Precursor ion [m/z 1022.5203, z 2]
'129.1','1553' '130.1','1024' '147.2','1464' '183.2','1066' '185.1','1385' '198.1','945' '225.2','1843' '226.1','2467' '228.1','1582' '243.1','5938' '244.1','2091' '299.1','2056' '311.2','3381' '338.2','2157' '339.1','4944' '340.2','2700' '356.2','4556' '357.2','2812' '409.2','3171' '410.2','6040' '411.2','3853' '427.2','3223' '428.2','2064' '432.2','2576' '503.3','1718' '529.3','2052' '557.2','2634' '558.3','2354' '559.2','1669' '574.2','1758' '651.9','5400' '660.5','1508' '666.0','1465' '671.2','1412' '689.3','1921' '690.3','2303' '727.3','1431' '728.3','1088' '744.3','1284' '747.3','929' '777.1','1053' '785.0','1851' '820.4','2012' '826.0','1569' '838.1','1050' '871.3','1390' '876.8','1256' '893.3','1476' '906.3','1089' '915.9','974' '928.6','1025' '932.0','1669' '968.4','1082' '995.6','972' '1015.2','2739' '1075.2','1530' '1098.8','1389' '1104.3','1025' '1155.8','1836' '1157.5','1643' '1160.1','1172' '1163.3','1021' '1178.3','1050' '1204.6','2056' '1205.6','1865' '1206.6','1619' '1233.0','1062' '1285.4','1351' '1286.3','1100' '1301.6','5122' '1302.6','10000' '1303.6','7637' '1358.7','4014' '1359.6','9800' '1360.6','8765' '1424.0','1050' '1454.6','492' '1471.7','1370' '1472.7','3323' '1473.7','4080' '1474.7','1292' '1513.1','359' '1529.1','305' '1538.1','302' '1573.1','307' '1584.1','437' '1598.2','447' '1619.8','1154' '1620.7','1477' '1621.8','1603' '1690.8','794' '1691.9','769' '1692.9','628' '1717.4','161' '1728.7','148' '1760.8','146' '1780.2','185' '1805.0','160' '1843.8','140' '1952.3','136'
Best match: QNIAFLGPPSQAMWALGDK [secure]
Modified residues: none
Cleavages seen: 10 of 18
Species: Xenopus laevis
Ions assigned:
ion	m/z
b4-NH3	410.2
b2	243.1
b3-NH3	339.1
b3	356.2
b4	427.2
b4-H2O	409.2
b5-NH3	557.2
y4	432.2
b2-NH3	226.1
b3-H2O	338.2
y7	820.4
y6	689.3
b2-H2O	225.2
b5	574.2
y5	503.3
y1-H2O	129.1
y1	147.2
b7-NH3	727.3
y6-H2O	671.2
b7	744.3

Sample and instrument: Sample source (organism): Xenopus laevis. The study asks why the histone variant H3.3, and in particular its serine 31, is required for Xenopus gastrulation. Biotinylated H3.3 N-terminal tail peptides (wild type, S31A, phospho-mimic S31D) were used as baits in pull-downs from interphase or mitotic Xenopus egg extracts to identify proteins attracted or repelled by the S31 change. Sample details: material: egg extract; extract: biotinylated H3.3 N-terminal tail peptide pull-down, streptavidin beads. Peptides were generated by digestion with trypsin. Which instrument and fragmentation? Orbitrap Fusion and HCD. Fragments were measured at unit resolution, so match them within 0.5 m/z.